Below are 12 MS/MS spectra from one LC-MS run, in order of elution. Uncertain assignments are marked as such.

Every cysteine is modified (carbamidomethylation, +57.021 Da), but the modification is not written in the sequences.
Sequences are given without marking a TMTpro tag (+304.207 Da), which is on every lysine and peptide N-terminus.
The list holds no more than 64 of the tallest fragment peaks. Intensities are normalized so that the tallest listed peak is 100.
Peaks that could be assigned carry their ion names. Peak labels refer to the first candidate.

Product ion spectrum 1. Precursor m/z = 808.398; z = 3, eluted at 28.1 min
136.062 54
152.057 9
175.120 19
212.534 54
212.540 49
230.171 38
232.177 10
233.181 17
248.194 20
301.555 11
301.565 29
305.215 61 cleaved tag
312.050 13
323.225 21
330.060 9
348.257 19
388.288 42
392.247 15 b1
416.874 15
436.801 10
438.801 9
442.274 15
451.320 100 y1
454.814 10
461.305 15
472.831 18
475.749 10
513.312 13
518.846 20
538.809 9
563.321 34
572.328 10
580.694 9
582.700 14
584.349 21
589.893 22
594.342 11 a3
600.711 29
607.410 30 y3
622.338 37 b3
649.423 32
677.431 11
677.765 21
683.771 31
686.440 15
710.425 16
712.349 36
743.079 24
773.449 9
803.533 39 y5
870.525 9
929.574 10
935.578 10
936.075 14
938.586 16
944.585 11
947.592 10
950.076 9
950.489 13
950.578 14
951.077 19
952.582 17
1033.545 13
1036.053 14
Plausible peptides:
1. STEPS[Phospho]HSRDAS[Phospho]PVGVK as its M+1 isotope: 0.30
2. STEPSHS[Phospho]RDAS[Phospho]PVGVK as its M+1 isotope: 0.10
3. STEPS[Phospho]HS[Phospho]RDASPVGVK as its M+1 isotope: 0.10

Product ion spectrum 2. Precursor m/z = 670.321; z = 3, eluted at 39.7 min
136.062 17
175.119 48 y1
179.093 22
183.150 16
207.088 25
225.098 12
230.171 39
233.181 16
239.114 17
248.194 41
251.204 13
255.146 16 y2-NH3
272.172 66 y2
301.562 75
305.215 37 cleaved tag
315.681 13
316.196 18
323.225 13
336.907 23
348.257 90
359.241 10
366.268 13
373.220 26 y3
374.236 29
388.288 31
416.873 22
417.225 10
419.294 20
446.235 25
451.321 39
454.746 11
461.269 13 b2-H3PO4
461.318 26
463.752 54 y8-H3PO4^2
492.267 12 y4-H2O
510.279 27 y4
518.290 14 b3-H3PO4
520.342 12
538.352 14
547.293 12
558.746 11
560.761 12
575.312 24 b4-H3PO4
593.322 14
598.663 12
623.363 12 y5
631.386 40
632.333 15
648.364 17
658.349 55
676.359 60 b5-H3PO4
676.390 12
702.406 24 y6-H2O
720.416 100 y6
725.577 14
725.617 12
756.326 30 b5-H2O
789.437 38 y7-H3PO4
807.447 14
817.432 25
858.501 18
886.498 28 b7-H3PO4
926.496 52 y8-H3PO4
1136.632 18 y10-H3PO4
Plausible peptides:
1. S[Phospho]SGGTPLHS[Phospho]PLHTPR as its M+1 isotope: 0.60
2. SS[Phospho]GGTPLHS[Phospho]PLHTPR as its M+1 isotope: 0.20
3. SSGGT[Phospho]PLHS[Phospho]PLHTPR as its M+1 isotope: 0.20

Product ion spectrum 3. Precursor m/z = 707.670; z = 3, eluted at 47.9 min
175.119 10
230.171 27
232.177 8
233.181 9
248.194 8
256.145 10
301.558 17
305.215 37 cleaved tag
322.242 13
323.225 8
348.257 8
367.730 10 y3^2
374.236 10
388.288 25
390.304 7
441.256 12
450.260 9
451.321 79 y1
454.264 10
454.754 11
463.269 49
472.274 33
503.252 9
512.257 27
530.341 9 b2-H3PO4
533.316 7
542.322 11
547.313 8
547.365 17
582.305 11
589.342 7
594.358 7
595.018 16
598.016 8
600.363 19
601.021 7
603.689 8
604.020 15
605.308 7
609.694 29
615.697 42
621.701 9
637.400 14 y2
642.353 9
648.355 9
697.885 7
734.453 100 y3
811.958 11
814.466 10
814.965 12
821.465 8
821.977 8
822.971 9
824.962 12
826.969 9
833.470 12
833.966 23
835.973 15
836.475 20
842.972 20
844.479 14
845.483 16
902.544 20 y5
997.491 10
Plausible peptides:
1. S[Phospho]RS[Phospho]RTS[Phospho]PAPWK: 0.25
2. S[Phospho]RSRT[Phospho]S[Phospho]PAPWK: 0.15

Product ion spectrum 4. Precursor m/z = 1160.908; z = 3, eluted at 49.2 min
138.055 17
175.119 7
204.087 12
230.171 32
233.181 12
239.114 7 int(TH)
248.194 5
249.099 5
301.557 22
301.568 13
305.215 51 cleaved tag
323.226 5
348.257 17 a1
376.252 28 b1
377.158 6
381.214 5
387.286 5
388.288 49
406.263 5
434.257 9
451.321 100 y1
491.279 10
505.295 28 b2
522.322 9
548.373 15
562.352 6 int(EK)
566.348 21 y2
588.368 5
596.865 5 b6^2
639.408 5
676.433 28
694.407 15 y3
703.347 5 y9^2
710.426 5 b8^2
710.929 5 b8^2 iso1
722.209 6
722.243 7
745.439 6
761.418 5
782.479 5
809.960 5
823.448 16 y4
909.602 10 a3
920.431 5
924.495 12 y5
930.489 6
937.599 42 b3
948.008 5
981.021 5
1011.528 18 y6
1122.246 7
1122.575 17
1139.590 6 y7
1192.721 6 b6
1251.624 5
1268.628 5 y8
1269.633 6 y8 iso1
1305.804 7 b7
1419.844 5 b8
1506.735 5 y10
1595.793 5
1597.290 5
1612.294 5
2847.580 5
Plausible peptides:
1. AEKPSALNS[Phospho]EEETHEQSTEQDK as its M+1 isotope: 0.90
2. AEKPSALNSEEET[Phospho]HEQSTEQDK as its M+1 isotope: 0.05

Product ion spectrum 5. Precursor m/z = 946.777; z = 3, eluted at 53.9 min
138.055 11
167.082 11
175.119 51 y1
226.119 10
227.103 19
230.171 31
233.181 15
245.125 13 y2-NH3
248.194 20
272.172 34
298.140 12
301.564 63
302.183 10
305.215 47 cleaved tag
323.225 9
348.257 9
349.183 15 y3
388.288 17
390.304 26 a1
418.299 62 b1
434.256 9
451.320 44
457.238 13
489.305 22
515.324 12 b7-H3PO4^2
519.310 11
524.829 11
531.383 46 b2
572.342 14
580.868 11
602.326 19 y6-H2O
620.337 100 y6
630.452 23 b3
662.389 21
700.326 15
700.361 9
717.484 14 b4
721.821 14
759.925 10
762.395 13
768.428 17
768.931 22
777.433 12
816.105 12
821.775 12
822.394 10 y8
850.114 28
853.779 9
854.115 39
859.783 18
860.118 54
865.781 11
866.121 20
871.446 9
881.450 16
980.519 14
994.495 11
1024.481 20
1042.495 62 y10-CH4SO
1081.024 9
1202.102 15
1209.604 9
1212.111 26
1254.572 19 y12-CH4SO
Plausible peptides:
1. ILVSSS[Phospho]RPQS[Phospho]PDHM[Oxidation]SDASISSR as its M+1 isotope: 0.20
2. ILVSS[Phospho]SRPQS[Phospho]PDHM[Oxidation]SDASISSR as its M+1 isotope: 0.15
3. ILVSSS[Phospho]RPQSPDHM[Oxidation]S[Phospho]DASISSR as its M+1 isotope: 0.15
4. ILVSS[Phospho]SRPQSPDHM[Oxidation]S[Phospho]DASISSR as its M+1 isotope: 0.10

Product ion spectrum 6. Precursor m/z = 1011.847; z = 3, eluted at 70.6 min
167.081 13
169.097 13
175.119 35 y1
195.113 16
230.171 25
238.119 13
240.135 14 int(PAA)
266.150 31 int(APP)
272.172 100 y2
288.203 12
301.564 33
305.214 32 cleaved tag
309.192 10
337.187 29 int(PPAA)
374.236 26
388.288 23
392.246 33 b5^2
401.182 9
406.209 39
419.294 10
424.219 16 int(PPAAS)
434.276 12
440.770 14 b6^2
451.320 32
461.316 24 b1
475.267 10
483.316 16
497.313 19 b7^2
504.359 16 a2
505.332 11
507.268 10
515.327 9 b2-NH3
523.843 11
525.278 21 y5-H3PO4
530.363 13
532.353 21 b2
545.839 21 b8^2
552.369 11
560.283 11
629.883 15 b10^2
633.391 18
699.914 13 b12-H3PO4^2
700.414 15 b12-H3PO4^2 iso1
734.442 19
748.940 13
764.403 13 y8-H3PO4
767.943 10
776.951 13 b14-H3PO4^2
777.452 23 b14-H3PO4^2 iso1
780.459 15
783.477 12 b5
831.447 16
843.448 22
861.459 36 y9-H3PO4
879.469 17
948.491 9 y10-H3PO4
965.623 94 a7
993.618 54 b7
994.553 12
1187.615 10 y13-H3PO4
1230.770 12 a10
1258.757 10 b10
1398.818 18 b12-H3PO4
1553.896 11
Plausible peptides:
1. RAPPGPLPPAAS[Phospho]PGPPAASPPAAPSS[Phospho]PR as its M+1 isotope: 0.85
2. RAPPGPLPPAAS[Phospho]PGPPAASPPAAPS[Phospho]SPR as its M+1 isotope: 0.10

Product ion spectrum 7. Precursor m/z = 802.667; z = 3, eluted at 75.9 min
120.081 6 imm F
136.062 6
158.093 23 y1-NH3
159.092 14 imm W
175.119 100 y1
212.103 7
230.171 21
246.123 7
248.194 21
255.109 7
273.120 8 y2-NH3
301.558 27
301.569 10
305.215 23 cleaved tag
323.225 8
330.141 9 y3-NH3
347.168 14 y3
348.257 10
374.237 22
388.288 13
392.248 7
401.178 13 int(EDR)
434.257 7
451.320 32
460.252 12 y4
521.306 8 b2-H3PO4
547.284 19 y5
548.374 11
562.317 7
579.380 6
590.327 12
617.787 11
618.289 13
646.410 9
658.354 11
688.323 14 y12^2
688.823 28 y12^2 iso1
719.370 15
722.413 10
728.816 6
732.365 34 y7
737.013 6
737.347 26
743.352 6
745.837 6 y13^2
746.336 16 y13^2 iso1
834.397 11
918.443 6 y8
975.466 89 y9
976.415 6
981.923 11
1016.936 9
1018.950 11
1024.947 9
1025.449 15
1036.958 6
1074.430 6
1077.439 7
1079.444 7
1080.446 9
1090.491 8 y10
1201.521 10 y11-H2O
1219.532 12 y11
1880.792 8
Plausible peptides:
1. S[Phospho]FS[Phospho]EDREDGWGQSLGDR as its M+1 isotope: 0.99

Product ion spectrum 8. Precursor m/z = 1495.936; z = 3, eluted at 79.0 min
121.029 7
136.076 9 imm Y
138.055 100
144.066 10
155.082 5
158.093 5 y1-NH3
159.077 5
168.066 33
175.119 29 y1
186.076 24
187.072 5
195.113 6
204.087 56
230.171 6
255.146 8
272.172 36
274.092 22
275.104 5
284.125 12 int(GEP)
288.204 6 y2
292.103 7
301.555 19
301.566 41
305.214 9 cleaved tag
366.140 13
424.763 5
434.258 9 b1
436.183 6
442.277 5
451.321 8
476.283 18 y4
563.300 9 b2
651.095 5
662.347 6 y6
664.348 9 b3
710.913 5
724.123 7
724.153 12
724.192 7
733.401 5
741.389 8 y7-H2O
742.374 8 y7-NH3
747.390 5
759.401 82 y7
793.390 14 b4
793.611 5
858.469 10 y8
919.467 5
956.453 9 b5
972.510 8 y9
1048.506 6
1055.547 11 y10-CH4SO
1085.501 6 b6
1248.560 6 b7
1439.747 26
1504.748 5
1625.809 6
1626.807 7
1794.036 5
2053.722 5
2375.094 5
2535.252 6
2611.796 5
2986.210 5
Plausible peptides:
1. EETEYEYS[Phospho]GSEEEDDSHGEEGEPSS[Phospho]IM[Oxidation]NVPGESTLR as its M+1 isotope: 0.15
2. EETEYEYSGSEEEDDSHGEEGEPS[Phospho]S[Phospho]IM[Oxidation]NVPGESTLR as its M+1 isotope: 0.15
3. EETEYEYS[Phospho]GSEEEDDSHGEEGEPS[Phospho]SIM[Oxidation]NVPGESTLR as its M+1 isotope: 0.10
4. EETEYEYSGS[Phospho]EEEDDSHGEEGEPSS[Phospho]IM[Oxidation]NVPGESTLR as its M+1 isotope: 0.10

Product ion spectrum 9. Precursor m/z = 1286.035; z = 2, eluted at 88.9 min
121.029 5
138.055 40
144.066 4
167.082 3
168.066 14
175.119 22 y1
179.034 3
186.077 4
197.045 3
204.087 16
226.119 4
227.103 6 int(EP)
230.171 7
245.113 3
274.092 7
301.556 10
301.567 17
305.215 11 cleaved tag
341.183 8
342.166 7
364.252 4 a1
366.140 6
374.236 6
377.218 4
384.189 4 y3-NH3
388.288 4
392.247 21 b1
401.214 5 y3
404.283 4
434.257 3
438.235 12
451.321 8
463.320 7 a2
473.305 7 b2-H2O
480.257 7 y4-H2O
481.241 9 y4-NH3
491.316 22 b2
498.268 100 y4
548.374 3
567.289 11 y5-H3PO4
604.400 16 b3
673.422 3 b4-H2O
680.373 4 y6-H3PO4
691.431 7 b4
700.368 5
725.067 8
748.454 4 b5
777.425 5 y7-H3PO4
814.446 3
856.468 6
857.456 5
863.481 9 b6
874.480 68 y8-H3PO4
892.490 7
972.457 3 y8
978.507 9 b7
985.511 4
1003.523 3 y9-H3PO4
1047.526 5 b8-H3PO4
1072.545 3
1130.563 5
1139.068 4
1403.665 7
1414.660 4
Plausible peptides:
1. SVLSGDDS[Phospho]TGS[Phospho]EPPLS[Phospho]PPER: 0.50
2. SVLSGDDS[Phospho]T[Phospho]GSEPPLS[Phospho]PPER: 0.40
3. SVLSGDDST[Phospho]GS[Phospho]EPPLS[Phospho]PPER: 0.05

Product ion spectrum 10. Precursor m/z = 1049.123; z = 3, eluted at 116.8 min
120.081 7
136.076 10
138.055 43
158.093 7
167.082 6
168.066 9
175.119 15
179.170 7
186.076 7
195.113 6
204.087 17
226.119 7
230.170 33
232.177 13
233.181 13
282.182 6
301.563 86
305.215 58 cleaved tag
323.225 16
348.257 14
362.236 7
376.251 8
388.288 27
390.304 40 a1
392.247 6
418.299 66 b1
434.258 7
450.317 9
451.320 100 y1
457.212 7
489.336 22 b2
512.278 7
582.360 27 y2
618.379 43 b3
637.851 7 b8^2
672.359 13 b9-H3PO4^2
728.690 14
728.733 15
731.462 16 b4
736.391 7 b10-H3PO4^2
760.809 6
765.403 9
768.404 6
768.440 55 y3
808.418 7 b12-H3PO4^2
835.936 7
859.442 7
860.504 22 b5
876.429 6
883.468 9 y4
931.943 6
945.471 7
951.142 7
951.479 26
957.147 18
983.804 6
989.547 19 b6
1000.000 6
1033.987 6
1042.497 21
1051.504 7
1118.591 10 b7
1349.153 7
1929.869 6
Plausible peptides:
1. IAELEEERS[Phospho]QGSTS[Phospho]NS[Phospho]DWMK: 0.35
2. IAELEEERS[Phospho]QGST[Phospho]SNS[Phospho]DWMK: 0.25
3. IAELEEERS[Phospho]QGST[Phospho]S[Phospho]NSDWMK: 0.25

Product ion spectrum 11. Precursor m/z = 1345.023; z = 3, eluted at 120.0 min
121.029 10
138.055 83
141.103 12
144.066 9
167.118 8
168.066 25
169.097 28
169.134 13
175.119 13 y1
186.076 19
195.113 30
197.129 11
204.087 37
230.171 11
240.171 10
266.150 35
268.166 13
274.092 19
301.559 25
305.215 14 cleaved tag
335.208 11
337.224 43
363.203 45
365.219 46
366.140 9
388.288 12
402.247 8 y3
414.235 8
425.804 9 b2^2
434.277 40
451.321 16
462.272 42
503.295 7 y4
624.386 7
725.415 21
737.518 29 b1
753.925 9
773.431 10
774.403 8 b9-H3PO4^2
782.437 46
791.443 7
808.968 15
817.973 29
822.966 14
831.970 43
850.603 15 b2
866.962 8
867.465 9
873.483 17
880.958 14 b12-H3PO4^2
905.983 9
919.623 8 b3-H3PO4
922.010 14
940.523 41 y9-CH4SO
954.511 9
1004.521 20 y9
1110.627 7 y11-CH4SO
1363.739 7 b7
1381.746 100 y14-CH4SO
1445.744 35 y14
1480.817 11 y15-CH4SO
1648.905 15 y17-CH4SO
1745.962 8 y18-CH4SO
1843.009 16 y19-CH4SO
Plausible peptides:
1. KLS[Phospho]TTGSS[Phospho]DGGVPVAPPPAVPSSGLPASVM[Oxidation]TNIR as its M+1 isotope: 0.20
2. KLS[Phospho]TTGS[Phospho]SDGGVPVAPPPAVPSSGLPASVM[Oxidation]TNIR as its M+1 isotope: 0.10
3. KLST[Phospho]TGSS[Phospho]DGGVPVAPPPAVPSSGLPASVM[Oxidation]TNIR as its M+1 isotope: 0.10
4. KLSTT[Phospho]GSS[Phospho]DGGVPVAPPPAVPSSGLPASVM[Oxidation]TNIR as its M+1 isotope: 0.10

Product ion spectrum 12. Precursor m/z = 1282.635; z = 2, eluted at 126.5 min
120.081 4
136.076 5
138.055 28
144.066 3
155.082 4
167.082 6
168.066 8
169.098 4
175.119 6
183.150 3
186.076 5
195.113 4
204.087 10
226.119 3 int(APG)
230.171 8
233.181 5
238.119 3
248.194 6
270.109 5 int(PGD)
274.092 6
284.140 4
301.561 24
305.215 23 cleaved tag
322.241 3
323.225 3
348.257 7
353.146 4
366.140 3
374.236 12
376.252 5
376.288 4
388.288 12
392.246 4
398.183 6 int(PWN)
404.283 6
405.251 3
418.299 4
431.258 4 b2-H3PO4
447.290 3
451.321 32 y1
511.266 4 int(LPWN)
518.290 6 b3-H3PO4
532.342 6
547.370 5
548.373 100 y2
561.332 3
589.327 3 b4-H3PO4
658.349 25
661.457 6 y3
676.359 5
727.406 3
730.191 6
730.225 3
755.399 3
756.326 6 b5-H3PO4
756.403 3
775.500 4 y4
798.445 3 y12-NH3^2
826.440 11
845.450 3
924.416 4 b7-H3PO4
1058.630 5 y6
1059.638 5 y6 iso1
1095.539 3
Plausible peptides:
1. S[Phospho]GSAS[Phospho]PAPGDTLPWNLPK as its M+1 isotope: 0.35
2. S[Phospho]GSASPAPGDT[Phospho]LPWNLPK as its M+1 isotope: 0.20
3. SGS[Phospho]ASPAPGDT[Phospho]LPWNLPK as its M+1 isotope: 0.20
4. SGS[Phospho]AS[Phospho]PAPGDTLPWNLPK as its M+1 isotope: 0.20

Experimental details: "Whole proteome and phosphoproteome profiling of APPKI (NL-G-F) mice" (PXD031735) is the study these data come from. Taxonomy: Mus musculus. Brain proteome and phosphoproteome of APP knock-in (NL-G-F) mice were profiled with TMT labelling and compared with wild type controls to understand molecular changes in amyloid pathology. Sample details: material: brain. The proteins underwent trypsin digestion. How were the spectra acquired? On Q Exactive HF, using HCD.